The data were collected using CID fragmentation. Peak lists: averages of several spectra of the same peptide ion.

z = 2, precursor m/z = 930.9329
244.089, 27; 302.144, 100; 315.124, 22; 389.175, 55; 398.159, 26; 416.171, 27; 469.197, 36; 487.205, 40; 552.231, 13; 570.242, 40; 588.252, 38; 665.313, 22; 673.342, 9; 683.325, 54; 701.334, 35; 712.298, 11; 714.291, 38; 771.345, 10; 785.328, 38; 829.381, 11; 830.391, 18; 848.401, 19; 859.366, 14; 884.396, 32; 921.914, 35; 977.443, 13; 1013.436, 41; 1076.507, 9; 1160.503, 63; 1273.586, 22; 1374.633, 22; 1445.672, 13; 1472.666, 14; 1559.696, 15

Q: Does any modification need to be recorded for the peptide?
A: Modifications to report: none.

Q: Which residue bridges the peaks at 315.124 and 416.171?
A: Gap of 101.047 observed, consistent with residue mass 101.048 for threonine (T).

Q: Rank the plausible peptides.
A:
- DAGATATLFEVAHGMSPW | 99%

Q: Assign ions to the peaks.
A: 302.144 y2; 1160.503 y10; 389.175 y3; 683.325 b8-H2O; 1013.436 y9; 487.205 b6; 570.242 b7-H2O; 785.328 y7; 714.291 y6; 588.252 b7; 469.197 b6-H2O; 701.334 b8; 921.914 precursor-H2O++; 884.396 y8; 416.171 b5; 244.089 b3; 398.159 b5-H2O; 1374.633 y12; 1273.586 y11; 315.124 b4; 848.401 b9; 830.391 b9-H2O; 1559.696 b16; 1472.666 b15; 977.443 b10; 1445.672 y13; 771.345 b16-H2O++; 1076.507 b11; 673.342 a8

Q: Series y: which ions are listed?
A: y2, y3, y6, y7, y8, y9, y10, y11, y12 and y13.

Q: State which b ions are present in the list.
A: b3, b4, b5, b6, b7, b8, b9, b10, b11, b15 and b16.